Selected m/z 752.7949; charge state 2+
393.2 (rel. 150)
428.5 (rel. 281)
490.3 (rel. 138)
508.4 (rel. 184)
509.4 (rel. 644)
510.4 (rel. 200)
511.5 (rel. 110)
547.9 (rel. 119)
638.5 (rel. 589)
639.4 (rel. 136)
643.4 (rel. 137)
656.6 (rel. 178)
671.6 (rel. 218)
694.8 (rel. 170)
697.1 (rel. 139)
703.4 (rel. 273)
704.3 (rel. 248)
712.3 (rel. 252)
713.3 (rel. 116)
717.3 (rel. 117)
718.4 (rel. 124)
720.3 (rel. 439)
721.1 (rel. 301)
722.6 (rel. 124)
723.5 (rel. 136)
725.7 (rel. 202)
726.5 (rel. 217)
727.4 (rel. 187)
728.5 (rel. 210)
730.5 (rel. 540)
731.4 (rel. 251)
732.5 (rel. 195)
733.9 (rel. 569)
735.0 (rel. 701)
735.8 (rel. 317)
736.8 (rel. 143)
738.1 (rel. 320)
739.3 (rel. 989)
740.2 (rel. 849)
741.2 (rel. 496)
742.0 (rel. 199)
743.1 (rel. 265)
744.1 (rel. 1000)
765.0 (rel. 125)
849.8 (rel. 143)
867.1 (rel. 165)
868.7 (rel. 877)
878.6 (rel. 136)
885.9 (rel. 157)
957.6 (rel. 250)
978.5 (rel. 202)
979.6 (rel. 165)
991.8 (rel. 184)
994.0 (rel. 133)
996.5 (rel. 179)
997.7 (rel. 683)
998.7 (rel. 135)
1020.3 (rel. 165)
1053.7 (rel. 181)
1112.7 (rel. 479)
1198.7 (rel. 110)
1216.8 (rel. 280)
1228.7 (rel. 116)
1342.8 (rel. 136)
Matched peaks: y5 = 509.4; y6 +E = 638.5; y7 +S = 725.7; y10 +EEE = 1112.7; y13^2+ +GGD = 671.6; b4 = 393.2; b9 = 996.5; b10 +G = 1053.7; b11 +Y = 1216.8; b9-18 = 978.5; b11-18 = 1198.7; precursor-18^2+ = 744.1; y5 isotope = 510.4; y6 isotope = 639.4
Proposed sequence: YGGDEEESEGYGGR
Conf.: 99%
Close rivals: none close
Modifications: none | Calculated mass: 1503.5750 Da | Precursor mass error: +0.2 ppm | Intensity explained: 25% | Backbone bonds with an ion: 7 of 13 | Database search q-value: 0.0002 | Protein match: Uncharacterized protein (SELMODRAFT_446260, D8SPX1) | Order not fixed by the main ion series: G2-D4, G12-R14

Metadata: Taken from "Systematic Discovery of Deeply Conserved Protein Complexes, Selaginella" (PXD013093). Organism(s): Selaginella moellendorffii. Proteolytic enzyme: trypsin. Acquired on Orbitrap Fusion Lumos. Fragment m/z values are accurate only to about 0.5.